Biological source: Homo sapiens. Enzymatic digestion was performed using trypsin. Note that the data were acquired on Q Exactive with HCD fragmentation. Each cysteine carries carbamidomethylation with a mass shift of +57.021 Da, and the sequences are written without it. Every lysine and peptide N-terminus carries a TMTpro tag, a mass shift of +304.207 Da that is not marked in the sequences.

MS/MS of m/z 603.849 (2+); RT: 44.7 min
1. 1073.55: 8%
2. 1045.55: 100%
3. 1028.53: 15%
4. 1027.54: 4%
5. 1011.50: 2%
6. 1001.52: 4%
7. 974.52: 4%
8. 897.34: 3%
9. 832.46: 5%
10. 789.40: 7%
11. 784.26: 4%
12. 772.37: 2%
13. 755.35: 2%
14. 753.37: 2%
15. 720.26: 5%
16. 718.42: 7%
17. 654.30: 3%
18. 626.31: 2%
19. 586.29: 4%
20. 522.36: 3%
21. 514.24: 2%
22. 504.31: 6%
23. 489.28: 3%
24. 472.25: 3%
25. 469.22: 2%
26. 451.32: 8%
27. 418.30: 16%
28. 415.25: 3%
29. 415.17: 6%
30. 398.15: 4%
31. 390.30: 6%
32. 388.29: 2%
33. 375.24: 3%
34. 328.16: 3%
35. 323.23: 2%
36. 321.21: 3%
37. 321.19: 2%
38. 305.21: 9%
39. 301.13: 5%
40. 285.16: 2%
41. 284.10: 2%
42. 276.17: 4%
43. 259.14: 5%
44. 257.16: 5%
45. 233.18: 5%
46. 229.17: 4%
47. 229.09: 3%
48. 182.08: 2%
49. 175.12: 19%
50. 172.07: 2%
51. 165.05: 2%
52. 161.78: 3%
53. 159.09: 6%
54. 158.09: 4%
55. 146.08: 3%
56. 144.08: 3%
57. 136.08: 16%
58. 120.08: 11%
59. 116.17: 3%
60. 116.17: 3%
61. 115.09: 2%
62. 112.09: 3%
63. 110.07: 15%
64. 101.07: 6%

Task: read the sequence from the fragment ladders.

In neutral form, the 2+ precursor at m/z 603.849 has a mass of 1205.683 Da.

y ladder (C-terminus first), start = water + proton (19.018):
y1 175.12: +156.10 = R
y2 276.17: +101.05 = T
y3 375.24: +99.07 = V
y4 489.28: +114.04 = N
y6 789.40: +300.12 = a gap consistent with H + Y, or N + W
MH+ - last y ion: 417.29 = L/I with the terminal +304.21

b ions in order from the N-terminus, measured from a proton (1.007):
b1 418.30: +417.29 = L/I with the terminal +304.21
b3 718.42: +300.12 = a gap consistent with H + Y, or N + W
b4 832.46: +114.04 = N
MH+ minus water minus the last b ion: 356.22 = a gap that this step does not resolve

Sequence with mass gaps: L[gap 300.12]NVTR. I and L are not distinguished.

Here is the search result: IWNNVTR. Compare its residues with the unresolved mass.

- WN: calculated 300.122, observed 300.12
The whole peptide comes to 1205.684 Da, against 1205.683 measured.

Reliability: 0.98
Assignments: y1+ at 175.12; b1+ at 418.30; cleaved tag at 305.21; b3+ at 718.42; y6+ at 789.40; a1+ at 390.30; WNN internal at 415.17; immonium W at 159.09; b4+ at 832.46; y2-NH3+ at 259.14; y5-NH3+ at 586.29; y1-NH3+ at 158.09; y2+ at 276.17; y4-NH3+ at 472.25; immonium R-NH3 at 112.09; NNV internal at 328.16; y3+ at 375.24; y4+ at 489.28; y6-NH3+ at 772.37; WNNV internal at 514.24